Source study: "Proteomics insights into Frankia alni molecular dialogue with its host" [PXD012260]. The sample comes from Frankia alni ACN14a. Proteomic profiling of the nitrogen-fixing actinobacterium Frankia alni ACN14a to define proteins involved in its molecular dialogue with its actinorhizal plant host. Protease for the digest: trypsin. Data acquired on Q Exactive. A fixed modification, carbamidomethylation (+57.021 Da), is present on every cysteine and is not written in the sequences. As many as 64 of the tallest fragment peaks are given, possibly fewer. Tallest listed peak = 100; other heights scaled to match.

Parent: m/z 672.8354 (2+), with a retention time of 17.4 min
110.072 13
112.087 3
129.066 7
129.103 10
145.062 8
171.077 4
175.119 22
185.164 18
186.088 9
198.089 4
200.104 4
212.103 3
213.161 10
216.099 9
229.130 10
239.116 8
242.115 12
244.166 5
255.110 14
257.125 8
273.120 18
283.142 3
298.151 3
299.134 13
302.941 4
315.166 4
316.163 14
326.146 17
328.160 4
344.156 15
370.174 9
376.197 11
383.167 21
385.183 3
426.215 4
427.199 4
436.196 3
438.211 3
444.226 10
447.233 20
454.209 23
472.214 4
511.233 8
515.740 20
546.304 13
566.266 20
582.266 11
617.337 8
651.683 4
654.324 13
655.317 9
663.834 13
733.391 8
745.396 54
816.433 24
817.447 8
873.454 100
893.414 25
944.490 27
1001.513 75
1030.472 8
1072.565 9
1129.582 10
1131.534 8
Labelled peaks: 175.119 -> y1+; 376.197 -> y4+; 447.233 -> y5+; 546.304 -> y6+; 617.337 -> y7+; 745.396 -> y9+; 816.433 -> y10+; 873.454 -> y11+; 944.490 -> y12+; 1001.513 -> y13+; 1072.565 -> y14+; 1129.582 -> y15+; 145.062 -> b2+; 216.099 -> b3+; 273.120 -> b4+; 344.156 -> b5+; 472.214 -> b7+; 198.089 -> b3-H2O+; 255.110 -> b4-H2O+; 326.146 -> b5-H2O+; 383.167 -> b6-H2O+; 454.209 -> b7-H2O+; 511.233 -> b8-H2O+; 582.266 -> b9-H2O+; 316.163 -> a5+; 663.834 -> precursor-H2O++; 129.066 -> internal GA; 186.088 -> internal GAG; 200.104 -> internal AGA; 257.125 -> internal GAGA; 112.087 -> imm R-NH3
Proposed peptide: SGAGAGAGAAGAVAGGSR
Confidence in the match: 99%
Could also be: none in contention
Mods: none; Molecular formula: C52H89N21O21; Calculated monoisotopic mass: 1343.6542 Da; Mass error: +1.5 ppm; Matched intensity: 67%; Backbone bonds with an ion: 13 of 17; Protein match: Protein kinase domain-containing protein (FRAAL5154, Q0RFF1); Organism: Frankia alni; Residues the ladder does not order: S1-G2, A10-G11, G15-S17